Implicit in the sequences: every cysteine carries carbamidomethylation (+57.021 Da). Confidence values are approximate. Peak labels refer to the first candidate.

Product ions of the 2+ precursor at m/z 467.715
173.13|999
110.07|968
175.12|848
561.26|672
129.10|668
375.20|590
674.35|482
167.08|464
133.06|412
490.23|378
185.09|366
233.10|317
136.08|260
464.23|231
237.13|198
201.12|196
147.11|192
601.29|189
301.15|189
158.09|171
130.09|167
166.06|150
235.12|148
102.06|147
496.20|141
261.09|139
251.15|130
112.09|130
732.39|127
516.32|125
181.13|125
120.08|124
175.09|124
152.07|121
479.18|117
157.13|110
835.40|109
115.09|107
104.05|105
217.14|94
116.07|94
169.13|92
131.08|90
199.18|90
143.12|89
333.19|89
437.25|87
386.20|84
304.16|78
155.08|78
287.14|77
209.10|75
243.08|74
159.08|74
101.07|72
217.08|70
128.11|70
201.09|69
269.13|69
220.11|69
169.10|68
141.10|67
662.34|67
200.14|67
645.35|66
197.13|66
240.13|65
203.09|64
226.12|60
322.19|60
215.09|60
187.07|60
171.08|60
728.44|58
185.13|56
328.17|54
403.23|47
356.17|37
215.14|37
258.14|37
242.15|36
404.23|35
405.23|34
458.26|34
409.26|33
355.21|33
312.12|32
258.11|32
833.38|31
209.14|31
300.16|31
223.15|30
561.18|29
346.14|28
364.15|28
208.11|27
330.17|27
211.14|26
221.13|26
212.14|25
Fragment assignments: 175.12: y1 +R; 304.16: y2 +E; 375.20: y3 +A; 490.23: y4 +D; 561.26: y5 +A; 674.35: y6 +L; 261.09: b2 +EM; 158.09: y1-NH3; 287.14: y2-NH3; 243.08: b2-H2O; 356.17: b3-H2O; 102.06: a1; 233.10: a2; 258.11: internal ADA; 300.16: internal LAD; 104.05: M immonium; 112.09: R-NH3 immonium
First choice: EMLADAER
Probability correct: 90%
Modifications: none
Molecular formula: C37H63N11O15S
Calculated monoisotopic mass: 933.4226 Da
Share of listed intensity explained: 29%
Bond coverage: 6 of 7
Source protein: Methylenetetrahydrofolate reductase 1 (NCU07690, Q7S830)
Protein positions: 5-12
Order taken from the database: E1-M2

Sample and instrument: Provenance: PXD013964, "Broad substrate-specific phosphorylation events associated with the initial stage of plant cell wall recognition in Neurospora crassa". Organism of origin: Neurospora crassa. Sample conditions: strain: FGSC 2489; genotype: wild type; medium: Vogel's salts, pre-grown on 2% sucrose; treatment: D-xylose; dose: 2 mM; time: 2 minute. The protease used was trypsin. Acquisition instrument: Q Exactive.